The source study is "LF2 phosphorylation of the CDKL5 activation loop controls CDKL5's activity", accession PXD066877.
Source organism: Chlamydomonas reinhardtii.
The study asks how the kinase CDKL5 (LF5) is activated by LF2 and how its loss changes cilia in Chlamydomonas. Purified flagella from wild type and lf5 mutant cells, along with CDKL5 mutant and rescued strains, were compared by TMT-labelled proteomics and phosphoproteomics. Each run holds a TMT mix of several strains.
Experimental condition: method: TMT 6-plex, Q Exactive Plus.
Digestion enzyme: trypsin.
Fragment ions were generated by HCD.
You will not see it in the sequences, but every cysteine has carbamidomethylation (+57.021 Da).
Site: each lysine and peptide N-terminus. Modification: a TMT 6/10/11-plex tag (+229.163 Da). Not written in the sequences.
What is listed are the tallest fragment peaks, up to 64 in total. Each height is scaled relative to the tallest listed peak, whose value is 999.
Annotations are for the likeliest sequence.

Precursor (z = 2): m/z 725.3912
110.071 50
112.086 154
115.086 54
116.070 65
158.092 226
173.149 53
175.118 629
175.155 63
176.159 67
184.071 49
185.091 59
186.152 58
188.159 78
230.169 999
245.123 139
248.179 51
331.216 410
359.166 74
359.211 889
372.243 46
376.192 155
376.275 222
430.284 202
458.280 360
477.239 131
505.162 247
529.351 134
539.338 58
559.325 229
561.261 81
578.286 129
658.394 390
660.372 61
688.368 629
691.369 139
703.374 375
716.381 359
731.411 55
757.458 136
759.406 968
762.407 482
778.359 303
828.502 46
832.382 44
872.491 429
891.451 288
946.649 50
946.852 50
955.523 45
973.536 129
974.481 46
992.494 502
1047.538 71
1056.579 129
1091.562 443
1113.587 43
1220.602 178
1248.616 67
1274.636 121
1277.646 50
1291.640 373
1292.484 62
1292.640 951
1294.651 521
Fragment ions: 112.086 R-NH3 immonium, 158.092 y1-NH3, 175.118 y1, 230.169 cleaved tag, 245.123 y2-NH3, 331.216 a1, 359.166 y4-NH3, 359.211 b1, 376.192 y4, 430.284 a2, 458.280 b2, 477.239 y5, 559.325 b3, 561.261 y6-NH3, 578.286 y6, 660.372 a4, 688.368 b4, 691.369 y7, 716.381 p-H2O++, 731.411 a5, 759.406 b5, 762.407 y8, 872.491 b6, 891.451 y9, 955.523 b7-H2O, 973.536 b7, 974.481 y10-H2O, 992.494 y10, 1056.579 b8-H2O, 1091.562 y11, 1113.587 b9-H2O
Match: EVTEAITTGGSR [99%]
PTMs: only the fixed ones
Calculated monoisotopic mass: 1448.7674 Da
Bonds covered: 9 of 11